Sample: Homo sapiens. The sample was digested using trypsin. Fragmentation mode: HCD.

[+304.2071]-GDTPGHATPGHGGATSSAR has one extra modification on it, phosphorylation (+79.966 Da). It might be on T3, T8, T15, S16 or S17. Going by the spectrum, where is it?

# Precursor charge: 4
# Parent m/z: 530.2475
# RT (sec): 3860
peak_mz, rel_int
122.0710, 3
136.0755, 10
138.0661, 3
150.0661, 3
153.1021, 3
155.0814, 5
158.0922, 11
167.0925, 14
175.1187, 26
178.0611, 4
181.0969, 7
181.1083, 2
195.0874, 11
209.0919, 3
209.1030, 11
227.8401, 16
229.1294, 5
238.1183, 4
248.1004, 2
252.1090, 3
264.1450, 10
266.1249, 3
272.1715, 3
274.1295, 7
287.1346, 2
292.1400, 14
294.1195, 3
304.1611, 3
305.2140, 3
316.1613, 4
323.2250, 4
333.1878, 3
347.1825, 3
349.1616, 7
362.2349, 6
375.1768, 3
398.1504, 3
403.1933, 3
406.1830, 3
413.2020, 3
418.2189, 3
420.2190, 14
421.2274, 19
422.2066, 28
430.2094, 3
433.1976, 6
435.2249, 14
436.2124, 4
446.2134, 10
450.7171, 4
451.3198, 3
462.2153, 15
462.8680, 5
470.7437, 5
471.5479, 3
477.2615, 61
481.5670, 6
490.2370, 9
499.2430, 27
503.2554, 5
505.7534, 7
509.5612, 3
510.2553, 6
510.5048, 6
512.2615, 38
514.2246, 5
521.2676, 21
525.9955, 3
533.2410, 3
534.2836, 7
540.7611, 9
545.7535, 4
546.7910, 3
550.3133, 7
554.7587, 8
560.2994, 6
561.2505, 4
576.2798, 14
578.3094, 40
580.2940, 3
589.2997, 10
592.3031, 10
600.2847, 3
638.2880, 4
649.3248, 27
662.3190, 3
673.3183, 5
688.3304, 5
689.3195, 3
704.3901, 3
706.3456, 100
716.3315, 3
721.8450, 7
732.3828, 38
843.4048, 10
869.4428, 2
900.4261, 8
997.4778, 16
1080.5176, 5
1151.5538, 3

Site: T8. Peptide: [+304.2071]-GDTPGHAT[+79.9663]PGHGGATSSAR. The assignment to T8 agrees with b6^2 at 435.2249, b3 at 578.3094 and b5 at 732.3828, while the assignment to T3 does not. The ion evidence from y9^2 at 422.2066, y11^2 at 499.2430 and y8 at 706.3456 matches a modified T8 and not a modification on T15. T8, not S16, is consistent with y9^2 at 422.2066, y11^2 at 499.2430 and y8 at 706.3456.

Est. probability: 0.99
Fragment annotation: y1 at 175.1187; y3 at 333.1878; y4 at 420.2190; y5 at 521.2676; y6 at 592.3031; y7 at 649.3248; y8 at 706.3456; y9 at 843.4048; y9^2 at 422.2066; y10 at 900.4261; y10^2 at 450.7171; y11 at 997.4778; y11^2 at 499.2430; y14^3 at 462.8680; y16^3 at 514.2246; b1 at 362.2349; b2 at 477.2615; b3 at 578.3094; b5 at 732.3828; b6 at 869.4428; b6^2 at 435.2249; b7^2 at 470.7437; b8^2 at 561.2505; b10^2 at 638.2880; b11^3 at 471.5479; b13^3 at 509.5612; b14^3 at 533.2410; y1-NH3 at 158.0922; y2-NH3 at 229.1294; y3-NH3 at 316.1613; y4-NH3 at 403.1933; y5-H2O at 503.2554; y8-H2O at 688.3304; y8-NH3 at 689.3195; y9-H2O^2 at 413.2020; y11-H2O^2 at 490.2370; y12-H3PO4 at 1080.5176; y12-H3PO4^2 at 540.7611; y13-H3PO4 at 1151.5538; y13-H3PO4^2 at 576.2798; y15-H3PO4^2 at 673.3183; y16-H3PO4^2 at 721.8450; b3-H2O at 560.2994; b8-H3PO4^2 at 512.2615; b10-H3PO4^2 at 589.2997; a3 at 550.3133; a5 at 704.3901; p-H3PO4^4 at 505.7534; p-NH3^4 at 525.9955; internal PG at 155.0814; internal GH-CO at 167.0925; internal HA-CO at 181.1083; internal GH at 195.0874; internal HA at 209.1030; internal GHG at 252.1090; internal GHA at 266.1249; internal GGAT at 287.1346; internal PGH at 292.1400; internal PGHG at 349.1616; internal PGHGG at 406.1830; intact tag at 305.2140